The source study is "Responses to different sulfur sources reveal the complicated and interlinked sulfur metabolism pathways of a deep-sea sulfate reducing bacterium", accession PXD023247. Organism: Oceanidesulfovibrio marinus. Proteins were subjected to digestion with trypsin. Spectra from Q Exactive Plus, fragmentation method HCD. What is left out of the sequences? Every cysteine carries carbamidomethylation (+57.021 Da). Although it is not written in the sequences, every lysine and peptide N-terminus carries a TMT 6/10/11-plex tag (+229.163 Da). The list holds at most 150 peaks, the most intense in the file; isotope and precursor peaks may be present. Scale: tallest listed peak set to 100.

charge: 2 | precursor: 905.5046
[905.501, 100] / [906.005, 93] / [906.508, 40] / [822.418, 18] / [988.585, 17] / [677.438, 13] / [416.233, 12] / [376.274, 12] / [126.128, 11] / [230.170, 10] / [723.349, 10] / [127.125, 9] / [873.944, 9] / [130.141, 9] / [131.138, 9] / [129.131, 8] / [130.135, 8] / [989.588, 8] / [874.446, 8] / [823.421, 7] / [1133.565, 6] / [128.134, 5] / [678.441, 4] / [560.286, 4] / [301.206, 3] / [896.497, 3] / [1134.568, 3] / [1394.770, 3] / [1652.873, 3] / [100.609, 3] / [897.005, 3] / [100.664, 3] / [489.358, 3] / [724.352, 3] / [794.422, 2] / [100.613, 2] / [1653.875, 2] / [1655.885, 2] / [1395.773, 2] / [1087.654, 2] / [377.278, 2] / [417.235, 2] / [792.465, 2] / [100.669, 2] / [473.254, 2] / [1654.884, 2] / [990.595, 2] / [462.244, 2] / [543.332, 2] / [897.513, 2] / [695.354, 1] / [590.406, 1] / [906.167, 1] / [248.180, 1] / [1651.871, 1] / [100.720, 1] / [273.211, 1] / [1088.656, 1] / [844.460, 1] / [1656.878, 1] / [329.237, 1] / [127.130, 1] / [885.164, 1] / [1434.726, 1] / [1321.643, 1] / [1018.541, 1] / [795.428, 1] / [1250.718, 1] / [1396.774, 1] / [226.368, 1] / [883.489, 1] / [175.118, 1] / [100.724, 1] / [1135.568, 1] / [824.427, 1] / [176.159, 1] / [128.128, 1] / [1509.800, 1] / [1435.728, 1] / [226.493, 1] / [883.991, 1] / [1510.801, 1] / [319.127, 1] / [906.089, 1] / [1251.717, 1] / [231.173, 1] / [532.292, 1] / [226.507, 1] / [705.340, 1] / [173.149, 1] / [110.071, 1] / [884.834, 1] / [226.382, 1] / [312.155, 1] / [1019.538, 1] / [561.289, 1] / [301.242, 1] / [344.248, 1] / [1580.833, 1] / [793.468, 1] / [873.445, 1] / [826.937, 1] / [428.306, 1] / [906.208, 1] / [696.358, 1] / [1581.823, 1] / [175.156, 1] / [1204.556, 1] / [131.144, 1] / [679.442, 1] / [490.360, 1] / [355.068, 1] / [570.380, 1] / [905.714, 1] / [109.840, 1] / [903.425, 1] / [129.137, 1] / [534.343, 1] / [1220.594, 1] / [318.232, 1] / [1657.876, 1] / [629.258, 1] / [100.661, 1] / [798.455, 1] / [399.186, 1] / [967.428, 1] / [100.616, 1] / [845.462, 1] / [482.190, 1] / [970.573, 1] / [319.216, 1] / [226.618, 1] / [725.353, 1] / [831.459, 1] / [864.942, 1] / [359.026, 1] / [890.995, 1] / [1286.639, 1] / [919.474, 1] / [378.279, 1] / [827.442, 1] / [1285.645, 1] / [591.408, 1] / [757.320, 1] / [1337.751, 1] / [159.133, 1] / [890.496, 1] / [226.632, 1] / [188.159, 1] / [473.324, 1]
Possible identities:
#1 ADGSYVPVDSTIK (prob. 0.99)
Residues whose order the peaks leave open: none
Marked peaks: 126.128 -> reporter, 127.125 -> reporter, 127.130 -> reporter, 128.128 -> reporter, 128.134 -> reporter, 129.131 -> reporter, 129.137 -> reporter, 130.135 -> reporter, 130.141 -> reporter, 131.138 -> reporter, 131.144 -> reporter, 230.170 -> whole tag, 231.173 -> whole tag iso1, 273.211 -> a1, 301.206 -> b1, 312.155 -> internal PVD, 376.274 -> y1, 377.278 -> y1 iso1, 378.279 -> y1 iso2, 399.186 -> internal PVDS, 416.233 -> b2, 417.235 -> b2 iso1, 473.254 -> b3, 489.358 -> y2, 490.360 -> y2 iso1, 532.292 -> a4, 560.286 -> b4, 561.289 -> b4 iso1, 590.406 -> y3, 591.408 -> y3 iso1, 677.438 -> y4, 678.441 -> y4 iso1, 679.442 -> y4 iso2, 695.354 -> a5, 696.358 -> a5 iso1, 705.340 -> b5-H2O, 723.349 -> b5, 724.352 -> b5 iso1, 725.353 -> b5 iso2, 792.465 -> y5, 793.468 -> y5 iso1, 794.422 -> a6, 795.428 -> a6 iso1, 822.418 -> b6, 823.421 -> b6 iso1, 824.427 -> b6 iso2, 896.497 -> parent-H2O²⁺, 897.005 -> parent-H2O²⁺ iso1, 897.513 -> parent-H2O²⁺ iso2, 905.501 -> parent²⁺, 906.005 -> parent²⁺ iso1, 919.474 -> b7, 970.573 -> y7-H2O, 988.585 -> y7, 989.588 -> y7 iso1, 990.595 -> y7 iso2, 1018.541 -> b8, 1019.538 -> b8 iso1, 1087.654 -> y8, 1088.656 -> y8 iso1, 1133.565 -> b9, 1134.568 -> b9 iso1, 1135.568 -> b9 iso2, 1220.594 -> b10, 1250.718 -> y9, 1251.717 -> y9 iso1, 1321.643 -> b11, 1337.751 -> y10, 1394.770 -> y11, 1395.773 -> y11 iso1, 1396.774 -> y11 iso2, 1434.726 -> b12, 1435.728 -> b12 iso1, 1509.800 -> y12, 1510.801 -> y12 iso1
Apparently also in the isolation window: VVDSVDAM(ox)TADWTR/2 at m/z 905.95, with 175.118 -> y1, 428.306 -> b2, 462.244 -> y3, 543.332 -> b3, 844.460 -> b6, 967.428 -> y8